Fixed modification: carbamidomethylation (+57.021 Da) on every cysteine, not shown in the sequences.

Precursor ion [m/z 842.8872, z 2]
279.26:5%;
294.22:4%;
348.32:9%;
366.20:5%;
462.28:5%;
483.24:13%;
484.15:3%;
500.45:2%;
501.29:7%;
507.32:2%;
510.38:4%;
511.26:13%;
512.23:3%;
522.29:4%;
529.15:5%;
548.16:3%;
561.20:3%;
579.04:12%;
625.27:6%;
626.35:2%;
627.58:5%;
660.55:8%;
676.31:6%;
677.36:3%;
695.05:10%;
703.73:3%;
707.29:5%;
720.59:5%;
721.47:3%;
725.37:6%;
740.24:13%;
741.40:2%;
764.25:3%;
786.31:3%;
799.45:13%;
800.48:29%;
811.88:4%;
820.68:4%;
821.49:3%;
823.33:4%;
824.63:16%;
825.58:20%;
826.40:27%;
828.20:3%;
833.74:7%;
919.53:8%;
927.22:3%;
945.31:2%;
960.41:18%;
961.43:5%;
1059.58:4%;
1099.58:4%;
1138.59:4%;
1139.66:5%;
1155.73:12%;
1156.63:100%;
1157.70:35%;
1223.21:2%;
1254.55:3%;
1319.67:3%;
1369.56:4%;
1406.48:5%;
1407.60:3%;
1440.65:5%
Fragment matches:
960.41  y8
1059.58  y9 +V
1156.63  y10 +P
579.04  y10²⁺
1319.67  y11 +Y
660.55  y11²⁺
279.26  b2 +YD
366.20  b3 +S
529.15  b4 +Y
725.37  b6 +PV
1138.59  y10-H2O
1139.66  y10-NH3
695.05  y12-H2O²⁺
348.32  b3-H2O
511.26  b4-H2O
707.29  b6-H2O
501.29  a4
512.23  b4-H2O M+1
961.43  y8 M+1
1157.70  y10 M+1
Plausible peptides:
* YDSYPVLTDDDTFK(+6.02) [85%]
Modified residues: a heavy SILAC label on K14; Calculated mass: 1683.7611 Da; Precursor error: -0.8 ppm; Backbone bonds with an ion: 5 of 13; Source protein: Trehalose synthase complex regulatory subunit TSL1 (TSL1, P38427); Residues: 405-418; Organism: Saccharomyces cerevisiae; Observed mass: 1683.760 Da; Order not fixed by the main ion series: Y1-D2, L7-K14

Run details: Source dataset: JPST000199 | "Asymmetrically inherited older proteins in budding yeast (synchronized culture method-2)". Sample organism: Saccharomyces cerevisiae. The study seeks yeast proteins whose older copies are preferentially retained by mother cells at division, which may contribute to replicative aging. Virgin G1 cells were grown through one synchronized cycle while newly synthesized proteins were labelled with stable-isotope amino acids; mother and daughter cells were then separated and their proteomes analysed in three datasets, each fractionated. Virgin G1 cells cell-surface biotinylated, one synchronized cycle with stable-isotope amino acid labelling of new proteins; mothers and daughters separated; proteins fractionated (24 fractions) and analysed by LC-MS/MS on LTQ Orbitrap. Sample conditions: run type: fraction series; material: mother cells; time: one synchronized cell cycle from virgin G1 cells; fraction: 1. Peptides were produced with trypsin as the protease. MS used: LTQ Orbitrap. The fragment scans are low resolution (about ±0.5 m/z).